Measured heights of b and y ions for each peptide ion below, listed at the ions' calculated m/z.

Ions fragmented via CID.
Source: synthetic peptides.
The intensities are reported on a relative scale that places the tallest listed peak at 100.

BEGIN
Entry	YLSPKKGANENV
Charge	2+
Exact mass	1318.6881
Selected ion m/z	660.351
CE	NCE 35
M/Z|norm. int.|Ion
232.129|3|y2+
277.155|20|b2+
359.218|2|b6++
361.172|1|y3+
364.187|13|b3+
366.188|1|y7++
423.248|1|b8++
430.235|5|y8++
461.239|7|b4+
475.215|2|y4+
478.762|25|y9++
480.269|1|b9++
522.278|100|y10++
544.790|9|b10++
578.820|8|y11++
589.334|2|b5+
601.812|57|b11++
603.273|10|y6+
717.429|13|b6+
731.368|10|y7+
774.451|2|b7+
845.488|8|b8+
859.463|10|y8+
956.516|52|y9+
959.531|6|b9+
1043.548|33|y10+
1088.573|9|b10+
1156.632|1|y11+
1202.616|1|b11+
END

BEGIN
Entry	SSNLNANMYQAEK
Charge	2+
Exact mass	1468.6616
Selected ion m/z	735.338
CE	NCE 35
M/Z|norm. int.|Ion
276.155|4|y2+
289.114|9|b3+
347.193|19|y3+
385.181|4|y6++
402.198|19|b4+
442.203|1|y7++
475.251|21|y4+
516.241|13|b5+
587.278|19|b6+
591.285|3|y10++
638.314|42|y5+
648.306|31|y11++
691.822|3|y12++
701.321|6|b7+
769.355|27|y6+
832.362|10|b8+
883.398|77|y7+
954.435|63|y8+
995.425|8|b9+
1068.478|100|y9+
1123.484|11|b10+
1181.562|16|y10+
1194.521|5|b11+
1295.605|2|y11+
1323.563|16|b12+
1382.637|1|y12+
END

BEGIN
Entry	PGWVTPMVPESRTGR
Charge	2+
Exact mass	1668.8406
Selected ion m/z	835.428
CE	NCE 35
M/Z|norm. int.|Ion
333.188|7|y3+
341.161|33|b3+
401.712|5|y7++
440.229|21|b4+
451.246|4|y8++
489.289|4|y4+
541.277|21|b5+
565.293|22|y10++
576.321|60|y5+
615.817|24|y11++
638.330|8|b6+
665.351|11|y12++
669.337|9|b12++
705.364|6|y6+
719.861|9|b13++
748.372|9|b14++
758.390|24|y13++
769.370|17|b7+
786.901|21|y14++
802.417|100|y7+
868.439|19|b8+
901.485|12|y8+
965.491|3|b9+
1032.526|8|y9+
1094.534|22|b10+
1129.578|77|y10+
1181.566|1|b11+
1230.626|28|y11+
1329.694|6|y12+
1337.667|5|b12+
1438.715|2|b13+
1495.736|13|b14+
1515.774|2|y13+
1572.795|1|y14+
END

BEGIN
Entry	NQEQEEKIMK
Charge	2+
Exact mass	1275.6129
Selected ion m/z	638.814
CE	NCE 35
M/Z|norm. int.|Ion
243.109|22|b2+
278.153|19|y2+
372.151|13|b3+
389.212|3|y6++
391.237|17|y3+
443.699|2|b7++
453.242|1|y7++
500.210|14|b4+
500.241|14|b8++
517.763|12|y8++
519.332|34|y4+
565.761|13|b9++
581.792|12|y9++
629.253|100|b5+
648.375|9|y5+
758.295|18|b6+
777.417|24|y6+
886.390|12|b7+
905.476|40|y7+
999.474|44|b8+
1034.519|78|y8+
1130.515|45|b9+
1162.577|1|y9+
END

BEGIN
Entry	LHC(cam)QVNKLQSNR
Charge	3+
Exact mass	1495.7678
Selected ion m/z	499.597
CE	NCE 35
M/Z|norm. int.|Ion
145.085|1|y2++
175.119|1|y1+
206.094|1|b3++
251.150|44|b2+
252.630|7|y4++
270.123|1|b4++
289.162|3|y2+
309.172|5|y5++
319.658|1|b5++
373.219|4|y6++
376.194|14|y3+
411.181|7|b3+
430.241|6|y7++
440.727|5|b7++
479.775|6|y8++
504.252|15|y4+
539.240|4|b4+
543.804|8|y9++
561.298|6|b9++
617.337|19|y5+
623.820|100|y10++
638.308|8|b5+
661.835|1|b11++
692.349|8|y11++
745.432|3|y6+
752.351|6|b6+
859.474|3|y7+
880.446|4|b7+
958.543|2|y8+
993.530|1|b8+
1086.601|1|y9+
1121.588|1|b9+
1246.632|1|y10+
END

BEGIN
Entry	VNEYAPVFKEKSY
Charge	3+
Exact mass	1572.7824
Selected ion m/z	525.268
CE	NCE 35
M/Z|norm. int.|Ion
182.081|1|y1+
199.108|1|y3++
214.119|16|b2+
269.113|2|y2+
327.676|1|y5++
343.161|10|b3+
397.208|1|y3+
401.211|1|y6++
450.745|1|y7++
499.271|23|y8++
506.225|2|b4+
526.251|1|y4+
534.790|49|y9++
577.262|1|b5+
589.298|1|b10++
616.322|54|y10++
653.346|1|b11++
654.346|2|y5+
674.314|1|b6+
680.843|100|y11++
696.862|1|b12++
737.864|30|y12++
773.383|1|b7+
801.414|3|y6+
900.483|1|y7+
920.451|1|b8+
997.535|2|y8+
1048.546|1|b9+
1068.572|1|y9+
1177.589|1|b10+
1231.636|1|y10+
END

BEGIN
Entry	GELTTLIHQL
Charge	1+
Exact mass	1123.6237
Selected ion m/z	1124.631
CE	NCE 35
M/Z|norm. int.|Ion
397.219|28|y3+
401.203|1|b4+
502.251|1|b5+
510.303|9|y4+
615.335|5|b6+
623.388|5|y5+
724.435|6|y6+
728.419|6|b7+
825.483|6|y7+
865.478|63|b8+
938.567|12|y8+
993.536|100|b9+
1067.609|1|y9+
END

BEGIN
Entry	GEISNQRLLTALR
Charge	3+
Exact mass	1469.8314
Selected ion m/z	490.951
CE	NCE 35
M/Z|norm. int.|Ion
175.119|2|y1+
180.124|1|y3++
187.071|11|b2+
230.648|1|y4++
287.190|1|y5++
288.203|1|y2+
300.155|9|b3+
359.240|5|y3+
387.187|7|b4+
393.199|3|b7++
421.782|5|y7++
449.741|7|b8++
460.288|32|y4+
485.811|5|y8++
501.230|1|b5+
506.283|12|b9++
542.833|38|y9++
556.807|6|b10++
573.372|12|y5+
586.349|100|y10++
592.325|2|b11++
629.289|2|b6+
642.891|96|y11++
648.867|1|b12++
686.456|3|y6+
707.412|1|y12++
785.390|1|b7+
842.557|1|y7+
898.474|1|b8+
1011.558|1|b9+
1084.659|1|y9+
END